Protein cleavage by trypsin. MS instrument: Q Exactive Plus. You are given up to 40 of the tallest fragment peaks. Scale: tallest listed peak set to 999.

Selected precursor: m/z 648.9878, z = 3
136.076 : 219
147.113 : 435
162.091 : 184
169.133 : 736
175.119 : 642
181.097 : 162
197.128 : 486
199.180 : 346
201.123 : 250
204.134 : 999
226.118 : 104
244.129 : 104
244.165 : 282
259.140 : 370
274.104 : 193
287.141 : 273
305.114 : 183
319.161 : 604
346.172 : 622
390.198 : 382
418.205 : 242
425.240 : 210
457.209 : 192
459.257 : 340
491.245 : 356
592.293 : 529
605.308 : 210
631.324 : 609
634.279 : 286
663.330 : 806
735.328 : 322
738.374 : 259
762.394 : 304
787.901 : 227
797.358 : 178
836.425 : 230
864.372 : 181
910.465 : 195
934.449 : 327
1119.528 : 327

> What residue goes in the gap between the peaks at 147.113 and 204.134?
Observed 57.021, residue mass 57.021, matched to glycine (G).

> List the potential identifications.
GDTPVLDKGQGDVATTAN(deam)GK
Confidence: confident, 99%

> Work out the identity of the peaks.
147.11 (y1); 169.13 (internal PV-CO); 197.13 (internal PV); 204.13 (y2); 244.13 (internal DK); 274.10 (b3); 319.16 (y3); 390.20 (y4); 425.24 (internal PVLD); 491.25 (y5); 592.29 (y6); 663.33 (y7); 738.37 (y15++); 762.39 (y8); 787.90 (y16++); 836.43 (y17++); 934.45 (y10); 1119.53 (y12)

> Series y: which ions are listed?
y1, y2, y3, y4, y5, y6, y7, y8, y10, y12, y15, y16 and y17.